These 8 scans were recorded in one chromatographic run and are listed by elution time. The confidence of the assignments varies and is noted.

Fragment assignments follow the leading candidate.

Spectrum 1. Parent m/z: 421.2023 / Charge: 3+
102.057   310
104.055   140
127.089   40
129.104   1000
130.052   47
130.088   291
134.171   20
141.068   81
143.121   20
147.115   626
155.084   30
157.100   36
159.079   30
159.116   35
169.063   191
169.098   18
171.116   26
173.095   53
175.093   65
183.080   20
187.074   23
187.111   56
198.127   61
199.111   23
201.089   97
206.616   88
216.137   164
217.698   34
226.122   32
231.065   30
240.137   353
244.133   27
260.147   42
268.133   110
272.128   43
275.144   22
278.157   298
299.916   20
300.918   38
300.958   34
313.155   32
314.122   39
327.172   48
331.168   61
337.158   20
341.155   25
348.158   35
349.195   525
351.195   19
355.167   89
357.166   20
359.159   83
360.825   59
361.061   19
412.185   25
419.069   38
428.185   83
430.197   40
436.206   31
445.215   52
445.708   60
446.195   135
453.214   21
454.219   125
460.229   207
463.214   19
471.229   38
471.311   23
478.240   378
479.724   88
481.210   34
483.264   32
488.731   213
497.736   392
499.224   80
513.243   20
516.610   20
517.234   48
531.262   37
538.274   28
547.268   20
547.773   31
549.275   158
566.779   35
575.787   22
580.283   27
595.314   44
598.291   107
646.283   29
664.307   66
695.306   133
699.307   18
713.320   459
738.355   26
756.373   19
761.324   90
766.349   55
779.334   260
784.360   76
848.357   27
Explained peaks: 147.12 y1 +K; 278.16 y2 +M; 349.20 y3 +A; 478.24 y4 +E; 549.28 y5 +A; 275.14 y5^2; 664.31 y6 +D; 779.33 y7 +D; 454.22 y8^2 +K; 497.74 y9^2 +S; 547.27 y10^2 +V; 575.79 y11^2 +G; 169.06 b2 +[-18.0106]-EG; 268.13 b3 +V; 355.17 b4 +S; 483.26 b5 +K; 598.29 b6 +D; 713.32 b7 +D; 357.17 b7^2; 784.36 b8 +A; 129.10 y1-H2O; 130.09 y1-NH3; 260.15 y2-H2O; 460.23 y4-H2O; 531.26 y5-H2O; 761.32 y7-H2O; 445.22 y8-H2O^2; 445.71 y8-NH3^2; 488.73 y9-H2O^2; 566.78 y11-H2O^2; 337.16 b4-H2O; 580.28 b6-H2O; 695.31 b7-H2O; 348.16 b7-H2O^2; 766.35 b8-H2O; 141.07 a2; 240.14 a3; 327.17 a4; 157.10 internal-GV; 159.08 internal-DA-CO; 159.12 internal-VS-CO; 169.10 internal-VS-H2O; 173.10 internal-AE-CO; 183.08 internal-AE-H2O; 187.07 internal-DA; 187.11 internal-VS; 198.13 internal-SK-H2O; 201.09 internal-AE; 216.14 internal-SK; 231.07 internal-DD; 244.13 internal-KD; 272.13 internal-AEA; 313.16 internal-SKD-H2O; 331.17 internal-SKD; 359.16 internal-KDD; 430.20 internal-KDDA; 446.20 internal-SKDD; 102.06 immonium E; 104.06 immonium M
Possible peptides:
1. [-18.0106]-EGVSKDDAEAMK	0.75
2. another sequence or form	0.25
Precursor neutral mass: 1260.585 Da

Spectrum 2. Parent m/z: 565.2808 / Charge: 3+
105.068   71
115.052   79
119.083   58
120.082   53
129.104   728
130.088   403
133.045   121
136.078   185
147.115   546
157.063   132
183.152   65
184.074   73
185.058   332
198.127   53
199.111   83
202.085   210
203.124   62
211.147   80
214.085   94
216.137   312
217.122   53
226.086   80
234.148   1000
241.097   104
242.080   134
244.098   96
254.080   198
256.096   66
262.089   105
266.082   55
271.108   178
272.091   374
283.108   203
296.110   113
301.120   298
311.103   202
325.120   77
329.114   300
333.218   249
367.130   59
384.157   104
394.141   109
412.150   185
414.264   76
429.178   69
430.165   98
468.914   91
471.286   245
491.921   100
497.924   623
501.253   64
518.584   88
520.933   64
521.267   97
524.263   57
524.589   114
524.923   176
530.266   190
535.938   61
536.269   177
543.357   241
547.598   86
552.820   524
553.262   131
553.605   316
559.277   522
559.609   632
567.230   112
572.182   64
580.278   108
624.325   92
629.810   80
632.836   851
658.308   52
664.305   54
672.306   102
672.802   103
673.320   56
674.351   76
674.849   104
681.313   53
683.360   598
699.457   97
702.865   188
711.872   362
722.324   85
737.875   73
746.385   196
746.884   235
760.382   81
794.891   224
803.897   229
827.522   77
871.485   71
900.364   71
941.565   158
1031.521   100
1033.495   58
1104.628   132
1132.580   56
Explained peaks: nothing assigned
Possible peptides: no reliable match
Precursor neutral mass: 1692.821 Da

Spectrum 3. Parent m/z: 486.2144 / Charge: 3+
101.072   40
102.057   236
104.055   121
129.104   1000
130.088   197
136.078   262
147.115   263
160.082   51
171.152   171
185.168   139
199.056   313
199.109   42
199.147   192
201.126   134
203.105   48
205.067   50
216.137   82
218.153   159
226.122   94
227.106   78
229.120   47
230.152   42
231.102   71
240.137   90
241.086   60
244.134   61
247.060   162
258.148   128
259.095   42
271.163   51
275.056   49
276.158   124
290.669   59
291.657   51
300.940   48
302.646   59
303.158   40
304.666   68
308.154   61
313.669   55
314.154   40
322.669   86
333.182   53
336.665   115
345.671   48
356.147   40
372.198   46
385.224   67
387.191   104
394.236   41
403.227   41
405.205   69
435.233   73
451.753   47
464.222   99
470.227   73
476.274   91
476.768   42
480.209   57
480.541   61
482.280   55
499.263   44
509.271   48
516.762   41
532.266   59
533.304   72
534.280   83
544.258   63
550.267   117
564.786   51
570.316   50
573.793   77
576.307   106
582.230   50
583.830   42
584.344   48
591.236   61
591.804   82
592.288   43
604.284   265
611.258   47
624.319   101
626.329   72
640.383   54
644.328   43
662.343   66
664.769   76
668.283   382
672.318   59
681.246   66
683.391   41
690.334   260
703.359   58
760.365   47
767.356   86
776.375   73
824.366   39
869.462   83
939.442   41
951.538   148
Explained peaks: 147.12 y1 +K; 276.16 y2 +E; 405.21 y3 +E; 203.11 y3^2; 533.30 y4 +K; 662.34 y5 +E; 776.38 y6 +N; 939.44 y7 +Y; 470.23 y7^2; 534.28 y8^2 +K; 275.06 b2 +C[+39.9949]M; 681.25 b5 +DKY; 591.24 b9^2; 129.10 y1-H2O; 130.09 y1-NH3; 258.15 y2-H2O; 387.19 y3-H2O; 644.33 y5-H2O; 322.67 y5-H2O^2; 582.23 b9-H2O^2; 247.06 a2; 480.21 parent-H2O^3; 480.54 parent-NH3^3; 102.06 immonium E; 104.06 immonium M; 136.08 immonium Y
Possible peptides:
1. C[+39.9949]MDKYNEKEEK	0.75
2. another sequence or form	0.25
Precursor neutral mass: 1455.621 Da

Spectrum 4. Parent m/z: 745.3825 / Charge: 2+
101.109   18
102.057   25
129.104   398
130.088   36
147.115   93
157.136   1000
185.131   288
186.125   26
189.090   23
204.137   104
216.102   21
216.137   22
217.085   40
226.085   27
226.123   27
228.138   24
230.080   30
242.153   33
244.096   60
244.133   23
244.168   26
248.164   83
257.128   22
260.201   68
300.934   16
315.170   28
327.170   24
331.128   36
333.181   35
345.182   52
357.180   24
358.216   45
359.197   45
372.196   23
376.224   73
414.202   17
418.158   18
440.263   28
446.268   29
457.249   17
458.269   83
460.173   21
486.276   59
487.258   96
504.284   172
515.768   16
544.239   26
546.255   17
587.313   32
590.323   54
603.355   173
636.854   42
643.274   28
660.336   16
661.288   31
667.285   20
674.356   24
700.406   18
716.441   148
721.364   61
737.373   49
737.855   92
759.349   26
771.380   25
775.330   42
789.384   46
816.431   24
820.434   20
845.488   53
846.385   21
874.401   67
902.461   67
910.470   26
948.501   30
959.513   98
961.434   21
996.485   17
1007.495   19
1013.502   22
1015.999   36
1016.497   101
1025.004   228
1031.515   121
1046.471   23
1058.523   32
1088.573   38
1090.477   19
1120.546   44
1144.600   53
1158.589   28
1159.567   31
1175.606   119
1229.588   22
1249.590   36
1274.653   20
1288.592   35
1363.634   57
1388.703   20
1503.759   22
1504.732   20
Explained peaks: 147.12 y1 +K; 260.20 y2 +L; 446.27 y4 +AD; 674.36 y6 +NN; 789.38 y7 +D; 1031.52 y9 +EI; 1144.60 y10 +I; 636.85 y11^2 +K; 217.09 b2 +TD; 345.18 b3 +K; 458.27 b4 +I; 587.31 b5 +E; 1229.59 b11; 129.10 y1-H2O; 130.09 y1-NH3; 771.38 y7-H2O; 1013.50 y9-H2O; 327.17 b3-H2O; 189.09 a2; 101.11 immonium K; 102.06 immonium E
Possible peptides:
1. TDKIEIDNNADLK selected as M+1	0.90
Mods: none | Formula: C62H105N17O25 | Calculated monoisotopic mass: 1487.7468 Da | Share of listed intensity explained: 21% | Backbone bonds with an ion: 9 of 12 | Precursor neutral mass: 1488.750 Da (M+1 peak) | Residues whose order the peaks leave open: T1-D2, A10-D11

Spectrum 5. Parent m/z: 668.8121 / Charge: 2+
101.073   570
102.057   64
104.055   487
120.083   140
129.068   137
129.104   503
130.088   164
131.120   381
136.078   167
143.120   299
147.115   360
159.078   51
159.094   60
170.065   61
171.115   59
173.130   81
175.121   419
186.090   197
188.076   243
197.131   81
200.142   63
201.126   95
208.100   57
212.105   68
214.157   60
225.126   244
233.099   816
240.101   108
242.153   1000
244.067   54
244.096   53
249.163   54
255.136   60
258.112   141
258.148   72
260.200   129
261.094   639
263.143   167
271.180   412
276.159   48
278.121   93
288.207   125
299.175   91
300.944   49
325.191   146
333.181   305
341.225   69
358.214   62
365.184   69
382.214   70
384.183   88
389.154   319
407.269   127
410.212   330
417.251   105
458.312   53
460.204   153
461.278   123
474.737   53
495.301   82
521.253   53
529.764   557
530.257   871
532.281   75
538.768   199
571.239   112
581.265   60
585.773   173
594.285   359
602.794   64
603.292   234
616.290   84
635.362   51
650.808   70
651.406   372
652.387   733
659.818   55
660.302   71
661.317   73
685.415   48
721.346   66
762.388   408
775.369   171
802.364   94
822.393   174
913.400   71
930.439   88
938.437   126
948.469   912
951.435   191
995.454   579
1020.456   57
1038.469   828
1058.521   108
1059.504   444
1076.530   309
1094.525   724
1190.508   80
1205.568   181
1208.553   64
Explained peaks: 147.12 y1 +K; 276.16 y2 +E; 333.18 y3 +G; 461.28 y4 +K; 762.39 y7 +N[-17.0265]GF; 948.47 y8 +W; 474.74 y8^2; 1076.53 y9 +Q; 538.77 y9^2; 1205.57 y10 +E; 603.29 y10^2; 261.09 b2 +ME; 389.15 b3 +Q; 1190.51 b10; 129.10 y1-H2O; 130.09 y1-NH3; 258.15 y2-H2O; 1058.52 y9-H2O; 1059.50 y9-NH3; 529.76 y9-H2O^2; 530.26 y9-NH3^2; 594.29 y10-H2O^2; 233.10 a2; 660.30 parent-NH3^2; 101.07 immonium Q; 102.06 immonium E; 104.06 immonium M; 120.08 immonium F; 159.09 immonium W
Possible peptides:
1. MEQWN[-17.0265]GFKGEK	0.70
2. another sequence or form	0.30
Precursor neutral mass: 1335.610 Da

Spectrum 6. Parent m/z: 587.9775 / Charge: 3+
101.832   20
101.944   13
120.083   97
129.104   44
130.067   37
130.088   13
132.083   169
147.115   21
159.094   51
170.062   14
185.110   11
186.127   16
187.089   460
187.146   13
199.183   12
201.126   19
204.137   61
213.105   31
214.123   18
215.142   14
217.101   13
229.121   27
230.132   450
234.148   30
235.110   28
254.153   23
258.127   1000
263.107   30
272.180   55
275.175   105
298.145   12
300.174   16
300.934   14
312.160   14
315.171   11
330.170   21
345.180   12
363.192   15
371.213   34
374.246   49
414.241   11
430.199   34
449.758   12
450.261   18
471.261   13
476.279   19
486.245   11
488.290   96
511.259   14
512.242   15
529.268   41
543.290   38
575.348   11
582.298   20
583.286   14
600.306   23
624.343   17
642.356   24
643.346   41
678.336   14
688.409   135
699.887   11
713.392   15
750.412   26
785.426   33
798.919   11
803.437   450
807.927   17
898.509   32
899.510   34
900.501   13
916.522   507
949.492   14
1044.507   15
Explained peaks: 147.12 y1 +K; 234.15 y2 +S; 363.19 y3 +E; 476.28 y4 +I; 575.35 y5 +V; 1044.51 y10; 643.35 y12^2 +LK; 699.89 y13^2 +I; 750.41 y14^2 +T; 807.93 y15^2 +D; 263.11 b2 +FD; 129.10 y1-H2O; 130.09 y1-NH3; 345.18 y3-H2O; 230.13 y4-NH3^2; 798.92 y15-H2O^2; 235.11 a2; 582.30 parent-NH3^3; 120.08 immonium F
Possible peptides:
1. FDTILKDN[-17.0265]GAEVIESK	0.35
2. another sequence or form	0.65
Precursor neutral mass: 1760.911 Da

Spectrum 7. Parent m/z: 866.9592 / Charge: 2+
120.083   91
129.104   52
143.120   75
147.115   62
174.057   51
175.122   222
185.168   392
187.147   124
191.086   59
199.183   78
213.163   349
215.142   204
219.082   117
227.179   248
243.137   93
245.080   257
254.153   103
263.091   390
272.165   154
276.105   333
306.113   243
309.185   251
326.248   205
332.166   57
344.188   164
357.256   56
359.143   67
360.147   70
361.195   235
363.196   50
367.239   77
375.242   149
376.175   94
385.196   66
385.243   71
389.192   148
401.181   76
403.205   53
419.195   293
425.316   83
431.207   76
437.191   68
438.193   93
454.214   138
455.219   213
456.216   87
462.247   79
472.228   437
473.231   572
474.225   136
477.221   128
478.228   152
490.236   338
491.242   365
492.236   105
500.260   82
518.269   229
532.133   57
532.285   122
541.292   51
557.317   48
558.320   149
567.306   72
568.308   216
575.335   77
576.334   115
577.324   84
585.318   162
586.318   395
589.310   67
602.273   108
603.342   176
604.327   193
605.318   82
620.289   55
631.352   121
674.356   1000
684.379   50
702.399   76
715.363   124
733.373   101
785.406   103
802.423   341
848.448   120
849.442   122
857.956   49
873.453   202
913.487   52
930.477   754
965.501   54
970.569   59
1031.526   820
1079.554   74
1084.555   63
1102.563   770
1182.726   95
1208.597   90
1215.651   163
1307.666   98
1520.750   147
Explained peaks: 175.12 y1 +R; 375.24 y3 +TV; 674.36 y6 +PSD; 802.42 y7 +Q; 873.45 y8 +A; 930.48 y9 +G; 1031.53 y10 +T; 1102.56 y11 +A; 1215.65 y12 +L; 1520.75 y14 +SW[+31.9898]; 213.16 b2 +VL; 518.27 b4 +SW[+31.9898]; 631.35 b5 +L; 1084.56 y11-H2O; 500.26 b4-H2O; 684.38 b6-H2O; 913.49 b9-H2O; 185.17 a2; 857.96 parent-H2O^2; 403.21 internal-W[+31.9898]LA; 419.20 internal-LSW[+31.9898]; 490.24 internal-SW[+31.9898]LA; 532.29 internal-LSW[+31.9898]L
Possible peptides:
1. VLSW[+31.9898]LATGAQPSDTVR	0.90
Mods: dioxidation on W4 | Formula: C75H121N21O26 | Calculated monoisotopic mass: 1731.8792 Da | Share of listed intensity explained: 39% | Backbone bonds with an ion: 10 of 15 | Precursor neutral mass: 1731.904 Da | Residues whose order the peaks leave open: V1-L2, S3-W4, P11-D13, T14-V15

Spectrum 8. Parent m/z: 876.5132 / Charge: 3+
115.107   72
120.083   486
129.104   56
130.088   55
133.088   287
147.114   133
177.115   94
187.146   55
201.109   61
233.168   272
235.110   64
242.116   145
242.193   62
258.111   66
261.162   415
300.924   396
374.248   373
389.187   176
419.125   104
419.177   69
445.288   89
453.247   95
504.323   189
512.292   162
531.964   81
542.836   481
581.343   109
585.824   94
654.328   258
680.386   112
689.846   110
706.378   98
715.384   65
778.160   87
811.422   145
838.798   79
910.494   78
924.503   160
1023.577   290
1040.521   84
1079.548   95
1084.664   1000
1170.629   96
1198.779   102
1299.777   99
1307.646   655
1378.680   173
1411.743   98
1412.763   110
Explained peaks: 147.11 y1 +K; 504.32 y4 +PFL; 1084.66 y9; 542.84 y9^2; 680.39 b6; 811.42 b7 +M; 924.50 b8 +L; 1023.58 b9 +V; 129.10 y1-H2O; 130.09 y1-NH3; 1411.74 b13-H2O; 453.25 internal-IPQN; 581.34 internal-PQNLK; 120.08 immonium F
Possible peptides:
1. LPNNLQMLVFSATIPQNLKPFLK selected as M+1	0.90
Mods: none | Formula: C123H200N30O31S | Calculated monoisotopic mass: 2625.4717 Da | Share of listed intensity explained: 39% | Backbone bonds with an ion: 7 of 22 | Precursor neutral mass: 2626.518 Da (M+1 peak) | Residues whose order the peaks leave open: L1-Q6, F10-I14, P15-K19, P20-L22

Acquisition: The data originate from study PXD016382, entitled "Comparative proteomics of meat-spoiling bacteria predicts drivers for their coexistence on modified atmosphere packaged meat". Recorded for this sample: material: bacterial cells; medium: meat simulation medium; time: exponential growth phase. Digestion of the proteins employed trypsin. Recorded with HCD fragmentation (instrument: Q Exactive HF-X).